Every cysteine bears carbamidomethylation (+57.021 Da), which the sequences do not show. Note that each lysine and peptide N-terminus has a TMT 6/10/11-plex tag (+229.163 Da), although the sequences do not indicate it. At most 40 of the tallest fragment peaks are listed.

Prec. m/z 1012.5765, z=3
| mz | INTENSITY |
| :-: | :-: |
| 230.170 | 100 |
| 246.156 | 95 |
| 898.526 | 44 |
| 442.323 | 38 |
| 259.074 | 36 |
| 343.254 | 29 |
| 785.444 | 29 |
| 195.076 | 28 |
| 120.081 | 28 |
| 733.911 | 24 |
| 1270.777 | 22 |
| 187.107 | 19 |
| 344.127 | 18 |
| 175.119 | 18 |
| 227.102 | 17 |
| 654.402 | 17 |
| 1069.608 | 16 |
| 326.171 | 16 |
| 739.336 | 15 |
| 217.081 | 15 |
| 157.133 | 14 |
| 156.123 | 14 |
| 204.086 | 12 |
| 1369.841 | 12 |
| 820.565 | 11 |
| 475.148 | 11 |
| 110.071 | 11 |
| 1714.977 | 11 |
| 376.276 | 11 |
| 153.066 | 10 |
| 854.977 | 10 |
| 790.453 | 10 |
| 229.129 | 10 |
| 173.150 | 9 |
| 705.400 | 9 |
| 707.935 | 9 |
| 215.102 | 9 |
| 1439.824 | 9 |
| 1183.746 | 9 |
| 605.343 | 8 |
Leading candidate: LVPDMIPEVVSEQVSSYLSKK
Match confidence: 99%
Modified residues: only the fixed ones
Theoretical neutral mass: 3034.7233 Da
Cleavages seen: 10 of 20
Protein match: Cytosolic non-specific dipeptidase (Cndp2, Q9D1A2)
Position in protein: 344-364
Observed mass: 3034.708 Da
Order taken from the database: P3-D4, P7-Q13, S16-L18, S19-K20
Peak labels:
| m/z | ion |
|---|---|
| 230.170 | whole tag |
| 898.526 | b6 |
| 442.323 | b2 |
| 343.254 | b1 |
| 785.444 | b5 |
| 1270.777 | y7 |
| 344.127 | int. PDM |
| 654.402 | b4 |
| 1069.608 | y15++ |
| 326.171 | int. PEV |
| 1369.841 | y8 |
| 820.565 | y3 |
| 376.276 | y1 |
| 1183.746 | y6 |

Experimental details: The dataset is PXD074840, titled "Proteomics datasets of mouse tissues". The sample was prepared from Mus musculus. The enzyme used for digestion was trypsin. Spectra were acquired by HCD fragmentation; the instrument was Orbitrap Exploris 240.